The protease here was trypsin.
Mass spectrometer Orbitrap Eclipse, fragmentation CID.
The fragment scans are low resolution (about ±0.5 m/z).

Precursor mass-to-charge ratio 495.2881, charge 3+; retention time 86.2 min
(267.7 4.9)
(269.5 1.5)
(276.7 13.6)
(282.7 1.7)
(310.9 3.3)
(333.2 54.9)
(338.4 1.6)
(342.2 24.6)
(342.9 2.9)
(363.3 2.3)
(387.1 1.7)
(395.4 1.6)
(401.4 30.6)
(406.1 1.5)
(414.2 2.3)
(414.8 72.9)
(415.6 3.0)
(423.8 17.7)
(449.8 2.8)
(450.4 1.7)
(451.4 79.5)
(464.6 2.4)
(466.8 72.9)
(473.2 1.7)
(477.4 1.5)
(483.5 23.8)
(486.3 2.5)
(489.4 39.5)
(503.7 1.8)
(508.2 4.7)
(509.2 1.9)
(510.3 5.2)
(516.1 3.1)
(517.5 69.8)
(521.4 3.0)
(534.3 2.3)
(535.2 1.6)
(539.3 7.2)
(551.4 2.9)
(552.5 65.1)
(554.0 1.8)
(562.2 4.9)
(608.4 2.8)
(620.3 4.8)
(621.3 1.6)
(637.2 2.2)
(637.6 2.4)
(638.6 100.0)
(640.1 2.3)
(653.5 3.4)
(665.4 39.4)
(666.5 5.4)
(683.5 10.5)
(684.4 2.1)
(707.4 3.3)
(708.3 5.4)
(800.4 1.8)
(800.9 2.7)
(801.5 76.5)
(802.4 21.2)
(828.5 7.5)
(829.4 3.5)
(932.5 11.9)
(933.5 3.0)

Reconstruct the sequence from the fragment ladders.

With m/z 495.2881 and charge 3+, the precursor has a neutral mass of 1482.842 Da.

From the C-terminus, the y series, with water plus one proton (19.018) as its origin:
y1 451.4: +432.4 = K(+304.21)
y2 552.5: +101.1 = T
y3 683.5: +131.0 = M
The whole peptide (MH+) lies 800.3 above the last y ion, matching unidentified residues

b ladder, read from the N-terminal end, beginning with a proton (1.007):
b2 539.3: +538.3 = a gap that could be A + Y, or F + S, or H + P, or M(+15.99) + S, after taking off the terminal +304.21
b3 638.6: +99.3 = V
b4 801.5: +162.9 = Y
b5 932.5: +131.0 = M
Last b ion to whole peptide (MH+, less water): 533.3 = a gap that could be K(+304.21) + T

What the steps support is <gap 538.3>VYMTK[TMTpro]; they leave the rest open.

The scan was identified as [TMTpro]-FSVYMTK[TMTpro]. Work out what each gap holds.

[TMTpro]-FS weighs 538.308, for the gap of 538.3.
Its calculated mass is 1482.840 Da, and the precursor gives 1482.842.

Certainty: firm, 99%
What each peak is:
* 276.7 = y2²⁺
* 342.2 = y3²⁺
* 401.4 = b4²⁺
* 423.8 = y4²⁺
* 451.4 = y1
* 466.8 = b5²⁺
* 489.4 = precursor-H2O³⁺
* 517.5 = b6²⁺
* 521.4 = b2-H2O
* 539.3 = b2
* 552.5 = y2
* 638.6 = b3
* 665.4 = y3-H2O
* 683.5 = y3
* 684.4 = y3 isotope
* 801.5 = b4
* 802.4 = b4 isotope
* 828.5 = y4-H2O
* 932.5 = b5
* 933.5 = b5 isotope